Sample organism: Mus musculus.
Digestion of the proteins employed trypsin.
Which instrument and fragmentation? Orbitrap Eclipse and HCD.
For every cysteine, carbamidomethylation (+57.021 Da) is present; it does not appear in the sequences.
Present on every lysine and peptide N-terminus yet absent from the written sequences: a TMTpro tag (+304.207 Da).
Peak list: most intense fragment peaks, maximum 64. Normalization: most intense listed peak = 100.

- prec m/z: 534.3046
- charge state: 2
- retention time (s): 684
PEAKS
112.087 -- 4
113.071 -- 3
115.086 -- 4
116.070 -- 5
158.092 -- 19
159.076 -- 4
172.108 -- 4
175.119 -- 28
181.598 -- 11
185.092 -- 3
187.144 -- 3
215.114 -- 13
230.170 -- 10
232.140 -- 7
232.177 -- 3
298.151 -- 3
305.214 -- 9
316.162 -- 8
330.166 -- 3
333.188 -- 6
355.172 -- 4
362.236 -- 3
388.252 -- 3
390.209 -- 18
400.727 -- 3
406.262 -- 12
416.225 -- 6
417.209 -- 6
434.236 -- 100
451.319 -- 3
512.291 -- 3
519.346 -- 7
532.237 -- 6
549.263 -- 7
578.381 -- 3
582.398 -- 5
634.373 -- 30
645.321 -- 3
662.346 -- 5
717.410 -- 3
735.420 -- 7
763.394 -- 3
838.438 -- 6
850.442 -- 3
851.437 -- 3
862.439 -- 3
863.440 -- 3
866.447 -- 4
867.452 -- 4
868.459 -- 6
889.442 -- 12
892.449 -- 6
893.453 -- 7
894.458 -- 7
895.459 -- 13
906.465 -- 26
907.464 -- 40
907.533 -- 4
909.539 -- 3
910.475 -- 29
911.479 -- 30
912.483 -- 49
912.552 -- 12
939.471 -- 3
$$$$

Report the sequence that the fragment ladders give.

Neutral precursor mass: 1066.595 Da, from m/z 534.3046 at charge 2+.

y ladder, starting at 19.018 for water plus a proton, read from the C-terminus:
y1 175.119: +156.101 = R
y2 232.140: +57.021 = G
y3 333.188: +101.048 = T
y4 434.236: +101.048 = T
y5 549.263: +115.027 = D
y6 662.346: +113.083 = L/I
MH+ exceeds the last y ion by 405.26, corresponding to T with the terminal +304.21

From a start of one proton (1.007), the b ions read from the N-terminal end:
b1 406.262: +405.255 = T with the terminal +304.21
b2 519.346: +113.084 = L/I
b3 634.373: +115.027 = D
b4 735.420: +101.047 = T
From: last b ion; to: whole peptide (MH+ - H2O); difference: 314.17 = an open gap

The matched peptide reads TLDTTGR and has a calculated mass of 1066.594 Da. These steps cannot tell L from I.

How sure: 99%
Interpreted peaks:
112.087 imm(R-NH3)
158.092 y1-NH3
159.076 TG internal
175.119 y1
215.114 y2-NH3
232.140 y2
305.214 tag ion
316.162 y3-NH3
330.166 LDT internal
333.188 y3
406.262 b1
416.225 y4-H2O
417.209 y4-NH3
434.236 y4
519.346 b2
532.237 y5-NH3
549.263 y5
634.373 b3
645.321 y6-NH3
662.346 y6
717.410 b4-H2O
735.420 b4